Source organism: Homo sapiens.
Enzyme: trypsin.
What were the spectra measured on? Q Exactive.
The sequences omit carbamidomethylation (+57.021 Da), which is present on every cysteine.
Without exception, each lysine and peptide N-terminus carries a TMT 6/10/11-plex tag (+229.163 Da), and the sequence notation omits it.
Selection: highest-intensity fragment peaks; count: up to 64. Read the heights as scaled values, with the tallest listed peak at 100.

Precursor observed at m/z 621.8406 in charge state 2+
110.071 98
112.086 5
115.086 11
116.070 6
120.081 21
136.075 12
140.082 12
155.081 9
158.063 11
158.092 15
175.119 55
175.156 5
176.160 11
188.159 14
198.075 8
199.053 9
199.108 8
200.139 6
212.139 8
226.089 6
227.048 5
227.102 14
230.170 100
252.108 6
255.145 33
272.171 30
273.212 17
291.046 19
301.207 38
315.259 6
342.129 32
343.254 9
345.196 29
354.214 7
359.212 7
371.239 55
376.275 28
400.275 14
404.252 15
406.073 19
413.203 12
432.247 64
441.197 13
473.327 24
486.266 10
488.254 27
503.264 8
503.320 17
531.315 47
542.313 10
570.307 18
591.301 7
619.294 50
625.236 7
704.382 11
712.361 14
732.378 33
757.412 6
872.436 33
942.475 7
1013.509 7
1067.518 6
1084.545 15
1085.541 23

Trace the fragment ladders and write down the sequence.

For the precursor at m/z 621.8406 in charge state 2+, the neutral mass is 1241.667 Da.

y ladder, read from the C-terminal end, beginning with water plus a proton (19.018):
y1 175.119: +156.101 = R
y2 272.171: +97.052 = P
y3 371.239: +99.068 = V
y4 486.266: +115.027 = D
y6 712.361: +226.095 = a gap that may be E + P (this step gives no order)
y8 942.475: +230.114 = a gap that may be M + V (this step gives no order)
From the end of the y ladder to the whole peptide (MH+): 300.20 = A with the terminal +229.16

b series, N-terminal end first, starting from the mass of a proton (1.007):
b1 301.207: +300.200 = A with the terminal +229.16
b2 432.247: +131.040 = M
b3 531.315: +99.068 = V
b5 757.412: +226.097 = a gap that may be E + P (this step gives no order)
b6 872.436: +115.024 = D
End of the b ladder to MH+ - H2O: 352.23 = a gap (residues unknown)

Sequence with mass gaps: AMV[gap 226.097]DVPR.

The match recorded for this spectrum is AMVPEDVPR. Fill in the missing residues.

- PE: calculated 226.095, observed 226.097
Total: 1241.664 Da calculated, 1241.667 Da from the precursor.

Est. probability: 0.99
Identified fragments: y1 at 175.119; y2 at 272.171; y3 at 371.239; y4 at 486.266; y6 at 712.361; y8 at 942.475; b1 at 301.207; b2 at 432.247; b3 at 531.315; b5 at 757.412; b6 at 872.436; y1-NH3 at 158.092; y2-NH3 at 255.145; y3-NH3 at 354.214; a1 at 273.212; a2 at 404.252; a3 at 503.320; internal PED at 342.129; internal VPED at 441.197; imm(R-NH3) at 112.086; cleaved tag at 230.170